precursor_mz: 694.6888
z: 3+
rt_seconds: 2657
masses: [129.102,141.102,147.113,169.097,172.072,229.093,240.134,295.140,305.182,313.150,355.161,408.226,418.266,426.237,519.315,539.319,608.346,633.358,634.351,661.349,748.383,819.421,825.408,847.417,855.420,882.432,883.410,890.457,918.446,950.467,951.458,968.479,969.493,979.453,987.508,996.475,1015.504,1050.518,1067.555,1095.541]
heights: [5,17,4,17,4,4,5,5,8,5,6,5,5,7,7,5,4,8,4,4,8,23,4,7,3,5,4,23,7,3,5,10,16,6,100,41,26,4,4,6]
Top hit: LPNTLS(fo)GGGGNVPAADNTLGTK [likely]
Neutral mass: 2081.045 Da
Peak labels: 129.102 y(1)-H2O; 141.102 internal PA-CO; 147.113 y(1); 169.097 internal PA; 172.072 internal GN; 229.093 internal GGN; 240.134 internal PAA; 295.140 internal PNT-H2O; 305.182 y(3); 313.150 internal PNT; 355.161 internal PAAD; 408.226 b(4)-H2O; 418.266 y(4); 426.237 b(4); 519.315 y(5); 539.319 b(5); 633.358 y(6); 748.383 y(7); 819.421 y(8); 825.408 b(9); 882.432 b(10); 890.457 y(9); 968.479 a(11); 969.493 y(10)-H2O; 979.453 b(11)-NH3; 987.508 y(10); 996.475 b(11); 1067.555 a(12); 1095.541 b(12)

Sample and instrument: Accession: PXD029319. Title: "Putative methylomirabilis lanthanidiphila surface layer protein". Sample species: Candidatus Methylomirabilis lanthanidiphila. Recorded for this sample: material: enriched S-layer patches from bioreactor enrichment culture; medium: nitrite mineral medium with methane; extract: S-layer enrichment (SDS boiling, ultracentrifugation). The enzyme used for digestion was trypsin. For these measurements the instrument was Q Exactive.